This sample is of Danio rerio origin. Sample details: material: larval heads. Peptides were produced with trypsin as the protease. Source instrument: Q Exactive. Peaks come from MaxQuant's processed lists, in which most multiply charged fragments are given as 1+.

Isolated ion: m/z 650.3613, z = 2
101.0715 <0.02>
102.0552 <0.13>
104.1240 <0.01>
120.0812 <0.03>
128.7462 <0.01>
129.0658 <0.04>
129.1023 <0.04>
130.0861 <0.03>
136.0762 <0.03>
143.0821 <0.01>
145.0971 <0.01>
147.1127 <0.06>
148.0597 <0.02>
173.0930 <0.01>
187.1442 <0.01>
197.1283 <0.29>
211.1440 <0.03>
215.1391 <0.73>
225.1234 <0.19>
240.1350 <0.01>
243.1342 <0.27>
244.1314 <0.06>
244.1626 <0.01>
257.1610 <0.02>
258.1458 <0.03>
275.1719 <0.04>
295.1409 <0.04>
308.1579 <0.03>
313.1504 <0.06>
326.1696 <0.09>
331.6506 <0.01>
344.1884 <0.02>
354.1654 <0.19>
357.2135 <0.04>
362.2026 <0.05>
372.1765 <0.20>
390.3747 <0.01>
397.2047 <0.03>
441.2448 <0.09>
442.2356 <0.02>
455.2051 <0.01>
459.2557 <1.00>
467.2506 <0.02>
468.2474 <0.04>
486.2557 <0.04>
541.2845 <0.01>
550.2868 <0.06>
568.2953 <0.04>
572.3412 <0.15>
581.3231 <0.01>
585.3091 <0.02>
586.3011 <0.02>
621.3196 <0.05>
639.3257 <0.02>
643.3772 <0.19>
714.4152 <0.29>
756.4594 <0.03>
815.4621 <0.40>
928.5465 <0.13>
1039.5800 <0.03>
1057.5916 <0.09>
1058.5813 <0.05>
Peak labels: 147.1127 (y1), 275.1719 (y2), 362.2026 (y3), 459.2557 (y4), 572.3412 (y5), 643.3772 (y6), 714.4152 (y7), 815.4621 (y8), 928.5465 (y9), 1057.5916 (y10), 243.1342 (b2), 372.1765 (b3), 129.1023 (y1-18), 130.0861 (y1-17), 257.1610 (y2-18), 258.1458 (y2-17), 441.2448 (y4-18), 1039.5800 (y10-18), 225.1234 (b2-18), 354.1654 (b3-18), 467.2506 (b4-18), 568.2953 (b5-18), 102.0552 (a1), 215.1391 (a2), 143.0821 (int. AA), 145.0971 (int. TA-28), 173.0930 (int. TA), 211.1440 (int. LP), 244.1314 (int. TAA), 295.1409 (int. PSQ-18), 313.1504 (int. PSQ), 357.2135 (int. LTAA), 101.0715 (imm Q)
Matches:
1. EIELTAALPSQK, 99%
Chemical formula: C57H98N14O20
Calculated monoisotopic mass: 1298.7082 Da
Intensity explained: 81%
Cleavages seen: 10 of 11
Measured neutral mass: 1298.708 Da
Stretches of unproven order: E1-I2